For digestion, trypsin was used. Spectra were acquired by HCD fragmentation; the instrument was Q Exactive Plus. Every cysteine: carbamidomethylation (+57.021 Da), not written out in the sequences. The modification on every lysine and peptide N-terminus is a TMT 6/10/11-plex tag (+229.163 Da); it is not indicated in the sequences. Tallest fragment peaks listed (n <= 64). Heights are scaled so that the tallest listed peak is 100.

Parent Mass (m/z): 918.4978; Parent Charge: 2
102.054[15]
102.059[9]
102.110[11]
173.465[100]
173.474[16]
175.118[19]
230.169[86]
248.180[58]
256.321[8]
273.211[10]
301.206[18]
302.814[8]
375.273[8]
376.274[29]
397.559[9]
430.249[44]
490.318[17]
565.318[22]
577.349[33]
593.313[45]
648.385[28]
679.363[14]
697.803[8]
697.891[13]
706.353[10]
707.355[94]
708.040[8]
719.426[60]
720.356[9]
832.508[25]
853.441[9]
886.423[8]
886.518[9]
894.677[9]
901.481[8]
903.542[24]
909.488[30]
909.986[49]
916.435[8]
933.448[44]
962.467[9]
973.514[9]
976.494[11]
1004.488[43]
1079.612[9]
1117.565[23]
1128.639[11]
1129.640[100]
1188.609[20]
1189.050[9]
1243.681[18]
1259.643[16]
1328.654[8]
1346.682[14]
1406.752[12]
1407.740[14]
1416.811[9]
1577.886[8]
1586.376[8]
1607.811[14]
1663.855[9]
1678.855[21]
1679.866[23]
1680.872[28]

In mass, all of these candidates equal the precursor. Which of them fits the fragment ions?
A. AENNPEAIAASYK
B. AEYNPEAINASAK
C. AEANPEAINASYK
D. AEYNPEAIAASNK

Candidate D: AEYNPEAIAASNK.

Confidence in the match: firm
Fragment annotation:
102.054,imm(E)
230.169,intact tag
273.211,a(1)
301.206,b(1)
376.274,y(1)
430.249,b(2)
490.318,y(2)
565.318,y(9)^2+
577.349,y(3)
593.313,b(3)
648.385,y(4)
679.363,a(4)
707.355,b(4)
719.426,y(5)
832.508,y(6)
886.518,y(7)-NH3
903.542,y(7)
909.488,precursor-H2O^2+
909.986,precursor-NH3^2+
933.448,b(6)
976.494,a(7)
1004.488,b(7)
1117.565,b(8)
1129.640,y(9)
1188.609,b(9)
1243.681,y(10)
1259.643,b(10)
1328.654,b(11)-H2O
1346.682,b(11)
1406.752,y(11)